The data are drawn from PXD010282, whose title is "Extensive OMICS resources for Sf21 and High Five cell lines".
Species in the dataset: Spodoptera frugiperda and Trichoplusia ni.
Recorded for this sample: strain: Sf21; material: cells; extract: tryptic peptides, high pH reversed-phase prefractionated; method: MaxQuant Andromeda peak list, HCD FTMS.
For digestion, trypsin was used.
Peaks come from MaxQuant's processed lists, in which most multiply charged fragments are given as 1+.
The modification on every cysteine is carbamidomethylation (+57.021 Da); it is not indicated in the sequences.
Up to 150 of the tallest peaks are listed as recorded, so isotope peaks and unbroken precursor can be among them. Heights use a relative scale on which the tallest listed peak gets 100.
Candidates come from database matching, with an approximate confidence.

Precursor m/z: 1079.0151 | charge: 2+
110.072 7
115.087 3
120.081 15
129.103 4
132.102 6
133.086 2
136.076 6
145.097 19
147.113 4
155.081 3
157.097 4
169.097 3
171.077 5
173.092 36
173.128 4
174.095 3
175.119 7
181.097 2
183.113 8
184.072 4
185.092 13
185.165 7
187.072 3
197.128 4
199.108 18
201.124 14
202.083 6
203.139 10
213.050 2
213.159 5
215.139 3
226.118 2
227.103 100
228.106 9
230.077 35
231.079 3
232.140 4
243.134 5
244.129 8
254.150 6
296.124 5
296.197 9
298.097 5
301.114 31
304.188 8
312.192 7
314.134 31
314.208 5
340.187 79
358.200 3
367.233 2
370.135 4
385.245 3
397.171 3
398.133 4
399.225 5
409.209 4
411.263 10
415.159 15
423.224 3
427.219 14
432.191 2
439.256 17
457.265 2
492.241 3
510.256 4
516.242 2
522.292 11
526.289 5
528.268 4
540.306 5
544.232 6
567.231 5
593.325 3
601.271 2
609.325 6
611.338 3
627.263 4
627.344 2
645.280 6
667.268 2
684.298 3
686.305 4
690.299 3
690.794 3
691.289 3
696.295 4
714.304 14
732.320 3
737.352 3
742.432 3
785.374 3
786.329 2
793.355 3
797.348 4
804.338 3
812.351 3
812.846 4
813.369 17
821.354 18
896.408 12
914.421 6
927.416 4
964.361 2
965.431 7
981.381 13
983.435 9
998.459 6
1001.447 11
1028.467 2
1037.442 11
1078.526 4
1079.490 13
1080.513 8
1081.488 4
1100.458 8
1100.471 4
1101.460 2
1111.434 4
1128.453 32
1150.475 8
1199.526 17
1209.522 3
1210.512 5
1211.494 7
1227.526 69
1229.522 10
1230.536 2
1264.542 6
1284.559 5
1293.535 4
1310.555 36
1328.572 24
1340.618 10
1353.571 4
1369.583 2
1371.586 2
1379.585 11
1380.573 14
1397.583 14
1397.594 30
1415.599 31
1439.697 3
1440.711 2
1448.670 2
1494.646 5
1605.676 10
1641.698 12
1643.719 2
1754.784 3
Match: NDANPATHCFVTSPELVTAL (99%)
PTMs: only the fixed ones
Elemental formula: C93H145N25O32S
Monoisotopic mass: 2156.0208 Da
Precursor mass error: -2.4 ppm
Measured neutral mass: 2156.016 Da
Cleavage: one end was not made by the enzyme
Labelled peaks: imm H at 110.07 | imm F at 120.08 | y1 at 132.10 | a2 at 202.08 | y2 at 203.14 | b2-NH3 at 213.05 | b2 at 230.08 | b2 M+1 at 231.08 | int SPE-H2O at 296.12 | int LVT-H2O at 296.20 | b3 at 301.11 | y3 at 304.19 | int SPE at 314.13 | int LVT at 314.21 | int PEL at 340.19 | y4-H2O at 385.25 | b4-NH3 at 398.13 | b4 at 415.16 | int SPEL at 427.22 | int PELV at 439.26 | int PELVT at 540.31 | int HCFV at 544.23 | int PATHC at 567.23 | int PELVTA at 611.34 | b7-NH3 at 667.27 | b7 at 684.30 | int PATHCF at 714.30 | y7 at 742.43 | a8 at 793.36 | b15-H2O++ at 812.35 | b15-NH3++ at 812.85 | b8 at 821.35 | b9-NH3 at 964.36 | b9 at 981.38 | a10 at 1100.46 | a10 M+1 at 1101.46 | b10-NH3 at 1111.43 | b10 at 1128.45 | a11 at 1199.53 | b11-H2O at 1209.52 | b11 at 1227.53 | b12-H2O at 1310.56 | b12 at 1328.57 | b13-H2O at 1397.59 | b13 at 1415.60 | b14-H2O at 1494.65 | b15 at 1641.70 | b16 at 1754.78